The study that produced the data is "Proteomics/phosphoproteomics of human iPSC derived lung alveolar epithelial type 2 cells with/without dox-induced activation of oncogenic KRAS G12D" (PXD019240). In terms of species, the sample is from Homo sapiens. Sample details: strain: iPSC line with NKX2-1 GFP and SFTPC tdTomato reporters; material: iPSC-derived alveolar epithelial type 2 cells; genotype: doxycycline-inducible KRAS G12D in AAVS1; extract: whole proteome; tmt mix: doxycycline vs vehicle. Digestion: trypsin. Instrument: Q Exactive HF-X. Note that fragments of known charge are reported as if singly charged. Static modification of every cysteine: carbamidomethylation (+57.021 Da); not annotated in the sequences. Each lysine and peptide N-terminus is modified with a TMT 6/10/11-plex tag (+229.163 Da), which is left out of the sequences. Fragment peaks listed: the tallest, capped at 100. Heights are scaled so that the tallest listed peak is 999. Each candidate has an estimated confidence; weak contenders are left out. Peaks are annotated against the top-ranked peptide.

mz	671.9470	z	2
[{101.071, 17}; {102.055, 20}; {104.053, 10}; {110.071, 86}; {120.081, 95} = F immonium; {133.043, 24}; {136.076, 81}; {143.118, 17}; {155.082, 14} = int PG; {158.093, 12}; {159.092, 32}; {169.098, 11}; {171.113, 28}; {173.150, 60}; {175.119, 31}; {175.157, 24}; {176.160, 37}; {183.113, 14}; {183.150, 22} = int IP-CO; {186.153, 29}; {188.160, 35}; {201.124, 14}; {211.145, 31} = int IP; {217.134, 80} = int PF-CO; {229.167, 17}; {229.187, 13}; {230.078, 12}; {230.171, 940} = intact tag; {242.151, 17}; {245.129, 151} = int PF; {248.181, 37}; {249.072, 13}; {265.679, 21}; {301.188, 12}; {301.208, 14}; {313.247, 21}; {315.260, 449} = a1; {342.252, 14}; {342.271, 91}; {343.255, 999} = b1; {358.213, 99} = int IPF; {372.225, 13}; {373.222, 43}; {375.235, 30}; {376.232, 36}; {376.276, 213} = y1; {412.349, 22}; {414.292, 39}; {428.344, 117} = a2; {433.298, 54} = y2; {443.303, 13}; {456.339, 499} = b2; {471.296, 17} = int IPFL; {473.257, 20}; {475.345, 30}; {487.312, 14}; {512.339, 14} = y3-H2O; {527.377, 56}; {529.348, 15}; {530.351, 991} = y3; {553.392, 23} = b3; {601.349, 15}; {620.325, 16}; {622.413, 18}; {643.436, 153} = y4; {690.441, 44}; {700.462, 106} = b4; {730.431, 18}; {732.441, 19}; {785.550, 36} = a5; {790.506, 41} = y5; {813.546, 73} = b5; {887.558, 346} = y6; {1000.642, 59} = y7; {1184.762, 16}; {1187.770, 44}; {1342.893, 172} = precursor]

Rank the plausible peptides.
IIPFLPGK
Estimated probability: 99%
Competing matches: -